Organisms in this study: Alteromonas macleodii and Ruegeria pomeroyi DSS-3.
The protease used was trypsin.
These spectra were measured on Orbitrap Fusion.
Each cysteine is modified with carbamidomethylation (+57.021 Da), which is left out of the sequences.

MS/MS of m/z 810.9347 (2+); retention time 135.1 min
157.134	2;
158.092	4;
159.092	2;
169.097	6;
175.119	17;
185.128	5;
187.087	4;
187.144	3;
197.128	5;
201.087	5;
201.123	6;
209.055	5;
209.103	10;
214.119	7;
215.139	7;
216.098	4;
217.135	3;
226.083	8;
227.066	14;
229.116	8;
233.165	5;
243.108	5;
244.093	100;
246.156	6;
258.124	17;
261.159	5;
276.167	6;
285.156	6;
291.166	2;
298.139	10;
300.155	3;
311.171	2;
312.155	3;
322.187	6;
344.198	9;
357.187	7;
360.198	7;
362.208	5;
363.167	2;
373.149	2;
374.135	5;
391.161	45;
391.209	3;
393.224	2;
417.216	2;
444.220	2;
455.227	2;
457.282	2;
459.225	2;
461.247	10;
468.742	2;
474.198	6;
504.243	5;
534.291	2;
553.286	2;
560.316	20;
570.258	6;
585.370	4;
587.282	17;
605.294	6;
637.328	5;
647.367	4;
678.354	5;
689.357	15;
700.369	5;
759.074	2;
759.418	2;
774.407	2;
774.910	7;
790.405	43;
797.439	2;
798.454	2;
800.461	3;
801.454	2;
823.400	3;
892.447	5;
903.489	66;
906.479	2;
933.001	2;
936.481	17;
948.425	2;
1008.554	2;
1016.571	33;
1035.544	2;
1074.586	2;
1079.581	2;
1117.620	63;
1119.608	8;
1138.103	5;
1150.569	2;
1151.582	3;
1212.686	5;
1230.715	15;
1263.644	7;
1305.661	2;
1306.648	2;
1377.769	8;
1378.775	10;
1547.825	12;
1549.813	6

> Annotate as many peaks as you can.
- 175.119: y1
- 246.156: y2
- 360.198: y3
- 461.247: y4
- 560.316: y5
- 689.357: y6
- 790.405: y7
- 903.489: y8
- 1016.571: y9
- 1117.620: y10
- 1230.715: y11
- 1377.769: y12
- 244.093: b2
- 391.161: b3
- 504.243: b4
- 605.294: b5
- 158.092: y1-NH3
- 444.220: y4-NH3
- 1212.686: y11-H2O
- 226.083: b2-H2O
- 227.066: b2-NH3
- 373.149: b3-H2O
- 374.135: b3-NH3
- 587.282: b5-H2O
- 700.369: b6-H2O
- 216.098: a2
- 363.167: a3
- 187.144: internal-LT-CO
- 197.128: internal-LT-H2O
- 201.123: internal-VT
- 215.139: internal-LT
- 229.116: internal-EV
- 233.165: internal-FL-CO
- 261.159: internal-FL
- 344.198: internal-FLT-H2O
- 362.208: internal-FLT
- 1378.775: y12 isotope

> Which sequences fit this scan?
#1 DQFLTILTEVTNAR (secure)
Probably co-isolated: AWVLDVLADEGYIR [z=2] - b2 258.124, y5 637.328, y8 936.481, y9 1035.544, y10 1150.569